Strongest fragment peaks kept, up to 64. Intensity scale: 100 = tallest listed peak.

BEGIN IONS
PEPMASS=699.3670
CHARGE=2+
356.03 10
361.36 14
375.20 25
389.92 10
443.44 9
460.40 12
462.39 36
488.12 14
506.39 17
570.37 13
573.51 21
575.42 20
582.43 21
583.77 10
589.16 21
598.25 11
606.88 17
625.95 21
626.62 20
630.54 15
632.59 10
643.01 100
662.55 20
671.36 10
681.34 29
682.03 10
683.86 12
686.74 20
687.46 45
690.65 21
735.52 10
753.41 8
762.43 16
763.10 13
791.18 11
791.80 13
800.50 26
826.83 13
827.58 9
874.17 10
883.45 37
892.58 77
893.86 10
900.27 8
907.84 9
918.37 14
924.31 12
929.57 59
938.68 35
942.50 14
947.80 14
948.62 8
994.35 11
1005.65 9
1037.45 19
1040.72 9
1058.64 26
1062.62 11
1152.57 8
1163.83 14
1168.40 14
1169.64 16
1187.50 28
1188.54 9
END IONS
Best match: SFTGITESLSSLR 99%
Elemental formula: C60H100N16O22
Mass error: -0.3 ppm
Matched intensity: 22%
Bonds covered: 7 of 12
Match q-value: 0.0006
Residues whose order the peaks leave open: S1-F2, T6-E7, S10-R13
Matched peaks: 462.39 (y4) | 575.42 (y5) | 662.55 (y6) | 892.58 (y8) | 1005.65 (y9) | 1062.62 (y10) | 1163.83 (y11) | 582.43 (y11^2) | 506.39 (b5) | 375.20 (b4-H2O or y3) | 690.65 (p-H2O^2)

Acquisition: In terms of species, the sample is from Oryza sativa. The sample: material: undifferentiated cultured cells; extract: tryptic digest. Proteolysis was carried out with trypsin. Data acquired on LTQ Orbitrap. Fragment tolerance: 0.5 m/z.